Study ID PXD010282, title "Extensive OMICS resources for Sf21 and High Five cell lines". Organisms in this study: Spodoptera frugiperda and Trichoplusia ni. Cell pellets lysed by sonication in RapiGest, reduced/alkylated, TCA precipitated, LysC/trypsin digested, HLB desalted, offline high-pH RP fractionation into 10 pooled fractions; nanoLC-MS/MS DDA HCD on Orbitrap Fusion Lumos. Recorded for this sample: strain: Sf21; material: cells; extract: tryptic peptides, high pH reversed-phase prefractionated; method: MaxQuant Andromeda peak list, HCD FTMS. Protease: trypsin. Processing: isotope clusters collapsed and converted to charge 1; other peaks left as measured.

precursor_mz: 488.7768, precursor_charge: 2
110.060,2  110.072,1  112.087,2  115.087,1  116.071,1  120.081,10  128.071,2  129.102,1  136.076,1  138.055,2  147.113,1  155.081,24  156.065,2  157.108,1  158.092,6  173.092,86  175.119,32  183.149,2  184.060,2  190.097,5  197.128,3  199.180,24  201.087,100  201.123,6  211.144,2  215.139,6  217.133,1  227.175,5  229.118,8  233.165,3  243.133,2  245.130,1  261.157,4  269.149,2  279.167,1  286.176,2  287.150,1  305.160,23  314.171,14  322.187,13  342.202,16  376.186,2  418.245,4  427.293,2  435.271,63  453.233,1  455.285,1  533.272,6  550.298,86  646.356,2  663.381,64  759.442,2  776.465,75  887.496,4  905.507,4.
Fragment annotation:
y1 +R: 175.119
y2 +F: 322.187
y3 +I: 435.271
y4 +D: 550.298
y5 +I: 663.381
y6 +L: 776.465
y7 +E: 905.507
b2 +AE: 201.087
b3 +L: 314.171
y1-H2O: 157.108
y1-NH3: 158.092
y2-NH3: 305.160
y3-NH3: 418.245
y4-NH3: 533.272
y5-NH3: 646.356
y6-NH3: 759.442
y7-H2O: 887.496
a2: 173.092
a3: 286.176
internal LI-CO: 199.180
internal ID-CO: 201.123
internal EL-CO: 215.139
internal LI: 227.175
internal ID: 229.118
internal IF-CO: 233.165
internal EL: 243.133
internal IF: 261.157
internal LID: 342.202
internal DIF: 376.186
internal LIDI: 455.285
imm(R-NH3): 112.087
imm(F): 120.081
Possible peptides:
* AELIDIFR 99%
Calculated mass: 975.5389 Da
Error: +0.1 ppm
Bond coverage: 7 of 7
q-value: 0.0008
Precursor neutral mass: 975.539 Da